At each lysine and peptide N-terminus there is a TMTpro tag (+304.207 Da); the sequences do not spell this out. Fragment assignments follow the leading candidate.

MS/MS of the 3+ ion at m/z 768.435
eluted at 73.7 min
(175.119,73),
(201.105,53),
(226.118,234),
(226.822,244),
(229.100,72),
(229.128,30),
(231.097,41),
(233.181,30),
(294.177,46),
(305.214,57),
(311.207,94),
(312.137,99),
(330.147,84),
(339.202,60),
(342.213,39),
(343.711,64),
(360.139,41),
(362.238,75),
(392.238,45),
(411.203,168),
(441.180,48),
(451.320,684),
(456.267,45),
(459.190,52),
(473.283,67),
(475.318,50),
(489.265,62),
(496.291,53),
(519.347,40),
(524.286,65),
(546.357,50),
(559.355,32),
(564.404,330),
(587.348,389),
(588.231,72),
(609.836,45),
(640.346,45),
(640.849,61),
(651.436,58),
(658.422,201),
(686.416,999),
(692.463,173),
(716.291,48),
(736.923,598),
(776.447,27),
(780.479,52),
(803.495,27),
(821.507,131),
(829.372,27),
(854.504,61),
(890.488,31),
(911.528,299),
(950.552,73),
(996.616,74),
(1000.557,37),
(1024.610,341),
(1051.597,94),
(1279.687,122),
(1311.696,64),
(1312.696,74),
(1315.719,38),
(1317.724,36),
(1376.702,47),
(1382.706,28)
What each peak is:
451.320 y(1)
564.404 y(2)
692.463 y(3)
821.507 y(4)
950.552 y(5)
1051.597 y(6)
1279.687 y(8)
640.346 y(8)^2
362.238 b(1)
587.348 b(3)
686.416 b(4)
854.504 b(6)
911.528 b(7)
1024.610 b(8)
803.495 y(4)-H2O
559.355 a(3)
658.422 a(4)
996.616 a(8)
201.105 internal-PM-CO
226.118 internal-PQ
229.100 internal-PM
231.097 internal-TE
312.137 internal-PMT-H2O
330.147 internal-PMT
339.202 internal-PAGL
360.139 internal-TEE
459.190 internal-PMTE
588.231 internal-PMTEE
716.291 internal-PMTEEQ
305.214 cleaved tag
640.849 y(8)^2 isotope
Candidate: GPQVPAGLPMTEEQLK
Estimated probability: 0.99
Next best: none close
Mods: only the fixed ones
Calculated monoisotopic mass: 2302.2852 Da
Intensity explained: 67%
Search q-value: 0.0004
Neutral mass: 2302.283 Da
Order not shown by the fragments: P2-Q3, P5-A6, P9-M10

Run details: Peptides were generated by digestion with trypsin. Acquisition was done on Orbitrap Fusion Lumos.